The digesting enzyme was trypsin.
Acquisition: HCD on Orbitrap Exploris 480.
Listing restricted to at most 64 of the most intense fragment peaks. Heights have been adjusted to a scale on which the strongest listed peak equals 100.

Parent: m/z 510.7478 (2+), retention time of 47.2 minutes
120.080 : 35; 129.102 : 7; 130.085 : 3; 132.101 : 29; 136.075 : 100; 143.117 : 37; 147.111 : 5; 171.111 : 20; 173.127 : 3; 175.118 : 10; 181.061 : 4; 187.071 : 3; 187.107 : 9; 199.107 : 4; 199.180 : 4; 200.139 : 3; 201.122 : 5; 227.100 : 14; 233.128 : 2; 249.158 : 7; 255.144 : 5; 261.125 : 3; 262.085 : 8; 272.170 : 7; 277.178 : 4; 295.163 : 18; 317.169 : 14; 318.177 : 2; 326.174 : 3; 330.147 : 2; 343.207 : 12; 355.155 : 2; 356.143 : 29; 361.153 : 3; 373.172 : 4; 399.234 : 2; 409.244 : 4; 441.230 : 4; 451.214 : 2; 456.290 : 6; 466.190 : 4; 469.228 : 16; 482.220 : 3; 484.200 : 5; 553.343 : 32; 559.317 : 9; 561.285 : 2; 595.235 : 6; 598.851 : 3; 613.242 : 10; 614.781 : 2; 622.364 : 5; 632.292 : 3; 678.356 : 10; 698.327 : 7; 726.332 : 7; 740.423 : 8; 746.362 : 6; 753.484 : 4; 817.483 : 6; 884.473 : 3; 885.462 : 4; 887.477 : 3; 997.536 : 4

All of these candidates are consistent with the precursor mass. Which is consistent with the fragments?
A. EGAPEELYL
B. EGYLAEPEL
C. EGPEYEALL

The peptide is EGAPEELYL (A). The matched b and y ions number 7 for A, 2 for B and 2 for C.

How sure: very high, 99%
Fragment annotation: y1+ at 132.101 | y2+ at 295.163 | b2+ at 187.071 | b4+ at 355.155 | b5+ at 484.200 | b6+ at 613.242 | b7+ at 726.332 | b5-H2O+ at 466.190 | b6-H2O+ at 595.235 | a7+ at 698.327 | int(PEE) at 356.143 | int(PEEL) at 469.228 | int(PEELY) at 632.292 | immonium Y at 136.075